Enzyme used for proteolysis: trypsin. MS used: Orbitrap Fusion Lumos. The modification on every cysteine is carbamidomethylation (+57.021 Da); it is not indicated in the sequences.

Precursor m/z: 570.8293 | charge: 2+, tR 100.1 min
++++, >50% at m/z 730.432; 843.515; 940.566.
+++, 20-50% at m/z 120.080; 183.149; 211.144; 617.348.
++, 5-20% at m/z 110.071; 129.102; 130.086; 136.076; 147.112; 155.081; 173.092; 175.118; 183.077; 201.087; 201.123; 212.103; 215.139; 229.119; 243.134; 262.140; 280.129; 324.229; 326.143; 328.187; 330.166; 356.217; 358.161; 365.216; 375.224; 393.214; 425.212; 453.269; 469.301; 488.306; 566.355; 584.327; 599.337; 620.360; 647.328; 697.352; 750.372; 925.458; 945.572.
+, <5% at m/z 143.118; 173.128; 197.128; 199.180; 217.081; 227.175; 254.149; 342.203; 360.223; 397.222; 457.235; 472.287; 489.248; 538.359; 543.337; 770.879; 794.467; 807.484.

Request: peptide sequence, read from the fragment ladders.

The precursor sits at m/z 570.8293 with charge 2+, so the neutral mass is 1139.644 Da.

y series read C-terminus first; origin at water plus a proton (19.018):
y1 147.112: +128.094 = K
y2 262.140: +115.028 = D
y3 375.224: +113.084 = L/I
y4 488.306: +113.082 = L/I
y5 617.348: +129.042 = E
y6 730.432: +113.084 = L/I
y7 843.515: +113.083 = L/I
y8 940.566: +97.051 = P
Subtracting the last y ion from MH+: 200.09 = possibly A + E (order not shown)

Combined: <gap 200.09>PLLELLDK. These steps give only the mass of each gap. L stands for leucine or isoleucine, which have the same mass.

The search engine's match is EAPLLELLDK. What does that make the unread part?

- EA: calculated 200.080, observed 200.09
Its calculated mass is 1139.644 Da, and the precursor gives 1139.644.

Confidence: 99%
Annotation: y1-18 129.102, y1-17 130.086, y1 147.112, a2 173.092, b2-18 183.077, int PL-28 183.149, int LL-28 199.180, b2 201.087, int LD-28 201.123, int PL 211.144, int LE-28 215.139, int LL 227.175, int LD 229.119, int LE 243.134, y2 262.140, b3-18 280.129, int PLL 324.229, int LLD 342.203, int LLE 356.217, y3 375.224, b4-18 393.214, int PLLE 453.269, int LLEL 469.301, y4 488.306, int PLLEL 566.355, y5-18 599.337, y5 617.348, y6 730.432, y7 843.515, y8 940.566